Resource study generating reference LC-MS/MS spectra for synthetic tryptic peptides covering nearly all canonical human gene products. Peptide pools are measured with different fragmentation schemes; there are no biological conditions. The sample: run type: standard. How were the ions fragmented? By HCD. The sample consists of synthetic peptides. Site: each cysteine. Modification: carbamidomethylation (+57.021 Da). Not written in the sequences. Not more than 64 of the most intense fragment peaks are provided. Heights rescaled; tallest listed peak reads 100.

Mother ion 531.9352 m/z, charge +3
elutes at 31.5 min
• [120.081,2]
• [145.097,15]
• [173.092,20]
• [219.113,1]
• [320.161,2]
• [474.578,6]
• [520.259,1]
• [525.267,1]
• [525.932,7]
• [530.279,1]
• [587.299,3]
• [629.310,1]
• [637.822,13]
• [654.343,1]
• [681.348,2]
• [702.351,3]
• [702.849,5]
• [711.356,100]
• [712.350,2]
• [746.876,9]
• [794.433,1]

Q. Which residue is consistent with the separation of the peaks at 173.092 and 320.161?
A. The peaks are 147.069 apart, matching phenylalanine (F) with residue mass 147.068.

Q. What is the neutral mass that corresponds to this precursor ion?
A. 1592.784 Da, i.e. (m/z − 1.00728) × 3.

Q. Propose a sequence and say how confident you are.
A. {"TAFTNHQIYELEK": 0.99}

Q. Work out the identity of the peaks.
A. 120.08 immonium F, 145.10 a2, 173.09 b2, 219.11 internal AF, 320.16 b3, 474.58 y11 3+, 525.93 precursor-H2O 3+, 530.28 y8 2+, 587.30 y9 2+, 629.31 y10-NH3 2+, 637.82 y10 2+, 681.35 y5, 702.35 y11-H2O 2+, 702.85 y11-NH3 2+, 711.36 y11 2+, 746.88 y12 2+, 794.43 y6